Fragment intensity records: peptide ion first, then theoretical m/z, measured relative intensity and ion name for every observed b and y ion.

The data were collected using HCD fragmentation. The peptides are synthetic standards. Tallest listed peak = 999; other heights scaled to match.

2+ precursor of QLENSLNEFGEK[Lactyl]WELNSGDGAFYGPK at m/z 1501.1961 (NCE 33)
147.113(103) [y1]
244.166(256) [y2]
301.187(623) [y3]
464.250(471) [y4]
611.319(394) [y5]
739.377(606) [y7]
911.426(999) [y9]
998.458(500) [y10]
1112.501(425) [y11]
1225.585(354) [y12]
1354.627(392) [y13]
1540.707(299) [y14]

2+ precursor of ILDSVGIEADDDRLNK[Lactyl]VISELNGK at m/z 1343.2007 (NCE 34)
147.113(166) [y1]
204.134(439) [y2]
227.175(470) [b2]
318.177(929) [y3]
342.202(400) [b3]
429.234(305) [b4]
431.261(708) [y4]
560.304(354) [y5]
585.324(245) [b6]
647.336(999) [y6]
760.420(454) [y7]
859.488(128) [y8]
913.960(139) [b16(2+)]
1079.553(203) [y19(2+)]
1129.087(179) [y20(2+)]
1172.603(128) [y21(2+)]
1399.670(195) [b13]
1442.833(137) [y12]
1557.859(176) [y13]
1826.913(155) [b16]
1858.950(205) [y16]
1925.981(177) [b17]
1987.993(179) [y17]

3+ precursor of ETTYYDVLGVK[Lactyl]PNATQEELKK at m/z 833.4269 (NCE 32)
147.113(428) [y1]
231.098(239) [b2]
275.208(105) [y2]
332.145(204) [b3]
388.292(75) [y3]
438.245(23) [y7(2+)]
495.209(289) [b4]
530.785(80) [y9(2+)]
579.312(372) [y10(2+)]
646.377(28) [y5]
658.272(54) [b5]
679.370(246) [y11(2+)]
757.415(292) [y13(2+)]
774.436(16) [y6]
813.957(281) [y14(2+)]
863.491(97) [y15(2+)]
872.367(26) [b7]
875.483(156) [y7]
921.004(288) [y16(2+)]
946.520(83) [y8]
985.451(35) [b8]
991.473(52) [b17(2+)]
1002.536(125) [y17(2+)]
1055.994(51) [b18(2+)]
1060.563(174) [y9]
1141.541(23) [b10]
1157.616(999) [y10]
1176.584(102) [b20(2+)]
1357.732(109) [y11]
1513.822(180) [y13]
1626.906(45) [y14]

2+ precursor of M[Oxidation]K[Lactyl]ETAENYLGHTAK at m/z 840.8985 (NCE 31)
147.113(210) [y1]
218.150(212) [y2]
319.198(363) [y3]
348.159(999) [b2]
446.689(7) [b7(2+)]
456.257(205) [y4]
477.201(625) [b3]
513.278(520) [y5]
552.278(21) [y10(2+)]
578.249(118) [b4]
602.801(93) [y11(2+)]
626.362(194) [y6]
649.286(107) [b5]
667.323(39) [y12(2+)]
732.327(76) [b12(2+)]
767.381(64) [y13(2+)]
778.329(55) [b6]
789.425(242) [y7]
892.372(58) [b7]
903.468(302) [y8]
1032.511(399) [y9]
1055.435(103) [b8]
1103.548(339) [y10]
1204.596(780) [y11]
1225.541(15) [b10]
1333.638(413) [y12]
1362.599(40) [b11]

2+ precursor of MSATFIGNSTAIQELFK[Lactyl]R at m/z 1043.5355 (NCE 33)
175.119(804) [y1]
219.080(309) [b2]
290.117(194) [b3]
375.235(278) [y2]
391.165(246) [b4]
522.303(294) [y3]
538.233(103) [b5]
635.388(225) [y4]
764.430(198) [y5]
892.489(382) [y6]
1005.573(215) [y7]
1076.610(235) [y8]
1177.658(225) [y9]
1264.690(197) [y10]
1322.641(594) [b13]
1378.733(134) [y11]
1435.754(999) [y12]
1548.838(287) [y13]

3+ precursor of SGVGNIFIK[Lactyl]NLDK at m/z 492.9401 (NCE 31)
145.061(116) [b2]
147.113(494) [y1]
262.140(364) [y2]
301.151(113) [b4]
401.737(256) [y6(2+)]
415.194(517) [b5]
489.267(388) [y4]
528.278(784) [b6]
608.340(22) [b11(2+)]
675.346(71) [b7]
689.383(999) [y5]
788.430(11) [b8]
802.467(766) [y6]
949.535(280) [y7]
988.546(44) [b9]
1062.619(28) [y8]
1102.589(16) [b10]
1233.684(47) [y10]

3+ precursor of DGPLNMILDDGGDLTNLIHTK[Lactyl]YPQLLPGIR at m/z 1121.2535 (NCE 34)
175.119(382) [y1]
270.108(474) [b3]
288.203(51) [y2]
383.193(75) [b4]
442.277(878) [y4]
497.235(173) [b5]
555.361(178) [y5]
628.276(255) [b6]
668.445(58) [y6]
741.360(134) [b7]
747.925(81) [y12(2+)]
861.009(70) [y14(2+)]
893.557(999) [y8]
1056.620(441) [y9]
1139.631(160) [y20(2+)]
1254.658(124) [y22(2+)]
1256.736(404) [y10]
1311.200(198) [y23(2+)]
1357.784(637) [y11]
1367.742(136) [y24(2+)]
1494.843(953) [y12]
1607.927(263) [y13]
1835.054(87) [y15]

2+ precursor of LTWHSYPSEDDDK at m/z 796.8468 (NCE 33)
147.113(377) [y1]
215.139(85) [b2]
262.140(483) [y2]
377.167(163) [y3]
492.194(175) [y4]
538.277(93) [b4]
596.741(344) [y10(2+)]
625.309(112) [b5]
689.781(91) [y11(2+)]
708.268(91) [y6]
740.305(74) [y12(2+)]
788.373(72) [b6]
805.321(999) [y7]
968.384(313) [y8]
1055.416(663) [y9]
1192.475(274) [y10]

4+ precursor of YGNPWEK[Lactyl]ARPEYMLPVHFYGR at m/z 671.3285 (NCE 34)
175.119(220) [y1]
221.092(325) [b2]
335.135(164) [b3]
340.169(495) [y5(2+)]
395.204(176) [y3]
438.230(315) [y7(2+)]
542.272(439) [y4]
646.001(56) [y15(3+)]
679.331(481) [y5]
689.016(124) [y16(3+)]
778.399(204) [y6]
783.393(161) [y18(3+)]
832.922(65) [y13(2+)]
868.440(137) [y14(2+)]
875.452(999) [y7]
968.499(156) [y15(2+)]
988.536(85) [y8]
1033.020(404) [y16(2+)]
1126.059(307) [y17(2+)]
1174.564(59) [b9]
1174.586(59) [y18(2+)]
1508.735(80) [y12]

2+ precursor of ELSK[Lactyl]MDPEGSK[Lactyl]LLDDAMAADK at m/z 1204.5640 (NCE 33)
243.134(196) [b2]
262.140(223) [y2]
333.177(293) [y3]
404.214(539) [y4]
535.254(263) [y5]
606.292(319) [y6]
721.319(590) [y7]
730.353(155) [b12(2+)]
816.893(314) [y15(2+)]
836.345(628) [y8]
949.430(517) [y9]
1062.514(407) [y10]
1262.630(255) [y11]
1406.683(442) [y13]
1632.779(999) [y15]
1747.805(263) [y16]

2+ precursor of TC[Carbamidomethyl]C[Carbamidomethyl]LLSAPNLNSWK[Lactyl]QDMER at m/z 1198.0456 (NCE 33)
175.119(871) [y1]
435.202(298) [y3]
550.229(320) [y4]
1589.738(999) [y12]

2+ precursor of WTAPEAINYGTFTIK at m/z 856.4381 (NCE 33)
147.113(234) [y1]
260.197(83) [y2]
288.134(267) [b2]
359.171(62) [b3]
361.245(166) [y3]
508.313(161) [y4]
609.361(127) [y5]
666.382(427) [y6]
677.356(403) [y12(2+)]
712.875(44) [y13(2+)]
829.445(428) [y7]
943.488(821) [y8]
1056.572(523) [y9]
1127.609(614) [y10]
1256.652(285) [y11]
1353.705(999) [y12]
1424.742(317) [y13]
1525.790(92) [y14]

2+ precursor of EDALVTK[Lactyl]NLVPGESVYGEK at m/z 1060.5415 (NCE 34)
147.113(47) [y1]
245.077(64) [b2]
316.114(292) [b3]
333.177(75) [y3]
429.198(112) [b4]
496.240(187) [y4]
528.266(33) [b5]
595.309(35) [y5]
682.341(88) [y6]
811.383(19) [y7]
868.405(52) [y8]
965.457(999) [y9]
1056.557(43) [b9]
1064.526(150) [y10]
1177.610(37) [y11]
1291.653(87) [y12]
1491.769(31) [y13]
1592.817(66) [y14]

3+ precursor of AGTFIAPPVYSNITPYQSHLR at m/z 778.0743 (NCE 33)
129.066(7) [b2]
175.119(109) [y1]
230.114(99) [b3]
288.203(34) [y2]
377.182(54) [b4]
402.212(41) [y6(2+)]
425.262(20) [y3]
450.738(67) [y7(2+)]
490.266(41) [b5]
501.262(30) [y8(2+)]
512.294(46) [y4]
561.303(25) [b6]
640.353(39) [y5]
803.416(43) [y6]
837.934(74) [y14(2+)]
886.460(999) [y15(2+)]
900.469(538) [y7]
921.979(22) [y16(2+)]
1001.516(334) [y8]
1114.600(110) [y9]
1228.643(86) [y10]
1315.675(198) [y11]
1478.739(182) [y12]
1577.807(49) [y13]
1674.860(138) [y14]